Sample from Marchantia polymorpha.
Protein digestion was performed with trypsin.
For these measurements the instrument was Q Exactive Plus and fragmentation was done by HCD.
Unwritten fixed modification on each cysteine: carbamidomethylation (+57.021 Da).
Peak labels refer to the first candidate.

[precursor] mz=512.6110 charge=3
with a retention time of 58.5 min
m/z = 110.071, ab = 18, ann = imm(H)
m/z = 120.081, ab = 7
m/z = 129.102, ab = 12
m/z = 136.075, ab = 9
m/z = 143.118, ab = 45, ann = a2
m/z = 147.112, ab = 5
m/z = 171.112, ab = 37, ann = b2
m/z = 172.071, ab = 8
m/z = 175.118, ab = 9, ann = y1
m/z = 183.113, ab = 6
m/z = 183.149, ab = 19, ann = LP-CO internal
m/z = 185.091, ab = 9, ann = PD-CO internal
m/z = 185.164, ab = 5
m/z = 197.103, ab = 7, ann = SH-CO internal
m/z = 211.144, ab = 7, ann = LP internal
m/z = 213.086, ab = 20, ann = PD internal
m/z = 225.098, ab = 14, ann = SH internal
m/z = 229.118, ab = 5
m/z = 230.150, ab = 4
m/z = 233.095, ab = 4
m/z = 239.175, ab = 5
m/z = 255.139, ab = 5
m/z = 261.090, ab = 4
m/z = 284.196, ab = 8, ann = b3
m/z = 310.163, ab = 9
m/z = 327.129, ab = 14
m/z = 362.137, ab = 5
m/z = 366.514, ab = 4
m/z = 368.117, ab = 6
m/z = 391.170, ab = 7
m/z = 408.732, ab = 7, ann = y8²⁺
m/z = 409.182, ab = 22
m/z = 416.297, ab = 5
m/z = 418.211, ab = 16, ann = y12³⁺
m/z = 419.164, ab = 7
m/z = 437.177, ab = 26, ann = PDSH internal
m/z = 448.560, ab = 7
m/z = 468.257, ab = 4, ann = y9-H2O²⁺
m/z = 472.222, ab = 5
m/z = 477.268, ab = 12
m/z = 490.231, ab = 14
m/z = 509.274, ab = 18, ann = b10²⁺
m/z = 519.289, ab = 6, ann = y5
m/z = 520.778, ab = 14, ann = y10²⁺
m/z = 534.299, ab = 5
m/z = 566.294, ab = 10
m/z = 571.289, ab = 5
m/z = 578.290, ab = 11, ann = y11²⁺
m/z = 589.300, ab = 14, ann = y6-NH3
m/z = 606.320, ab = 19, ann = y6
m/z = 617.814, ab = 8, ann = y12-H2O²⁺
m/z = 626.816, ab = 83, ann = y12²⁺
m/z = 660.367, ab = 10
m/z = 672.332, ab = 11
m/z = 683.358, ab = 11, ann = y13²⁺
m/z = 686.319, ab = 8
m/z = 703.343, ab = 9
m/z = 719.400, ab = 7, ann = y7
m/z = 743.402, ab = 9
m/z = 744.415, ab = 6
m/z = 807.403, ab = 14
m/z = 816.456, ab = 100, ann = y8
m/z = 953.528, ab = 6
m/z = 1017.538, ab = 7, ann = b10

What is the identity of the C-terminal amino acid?
Residue: arginine (R).

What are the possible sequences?
GLLPDSHPLSTTAAR
ID confidence: high
Runners-up: none
Probably co-isolated: KTMEVNPDNPIM[+15.9949]DELRK [z=4] - 147.112 is y1 | 230.150 is b2 | 416.297 is y3 | 490.231 is b4 | 660.367 is y5 | 703.343 is b6 | 807.403 is y6